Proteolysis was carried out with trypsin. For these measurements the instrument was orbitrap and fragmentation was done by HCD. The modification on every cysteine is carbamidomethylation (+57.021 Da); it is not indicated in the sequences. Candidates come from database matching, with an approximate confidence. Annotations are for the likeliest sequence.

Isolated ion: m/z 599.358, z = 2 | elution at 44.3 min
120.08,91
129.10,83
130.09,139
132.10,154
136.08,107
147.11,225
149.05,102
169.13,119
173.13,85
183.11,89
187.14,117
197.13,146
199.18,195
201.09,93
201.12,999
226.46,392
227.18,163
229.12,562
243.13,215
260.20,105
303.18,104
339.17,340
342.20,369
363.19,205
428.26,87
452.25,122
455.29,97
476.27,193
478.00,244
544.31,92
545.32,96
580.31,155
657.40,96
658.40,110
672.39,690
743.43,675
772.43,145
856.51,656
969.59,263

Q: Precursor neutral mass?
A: 1196.701 Da, from (m/z − 1.00728) × 2.

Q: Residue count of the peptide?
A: The peptide is 11 residues long.

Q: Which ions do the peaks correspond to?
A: 147.11 -> y(1); 363.19 -> y(3); 476.27 -> y(4); 672.39 -> y(6); 743.43 -> y(7); 856.51 -> y(8); 969.59 -> y(9); 229.12 -> b(2); 342.20 -> b(3); 455.29 -> b(4); 129.10 -> y(1)-H2O; 130.09 -> y(1)-NH3; 201.12 -> a(2); 169.13 -> int. PV-CO; 197.13 -> int. PV; 199.18 -> int. II-CO; 227.18 -> int. II

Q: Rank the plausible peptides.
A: DIILAPVISEK
Posterior probability: 99%

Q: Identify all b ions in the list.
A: b2, b3 and b4.

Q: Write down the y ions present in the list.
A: y1, y3, y4, y6, y7, y8 and y9.

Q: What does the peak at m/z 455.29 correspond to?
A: At m/z 455.29 the ion is b(4), which denotes the first 4 residues (DIIL), charge 1+.

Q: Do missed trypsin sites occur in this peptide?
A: There are none.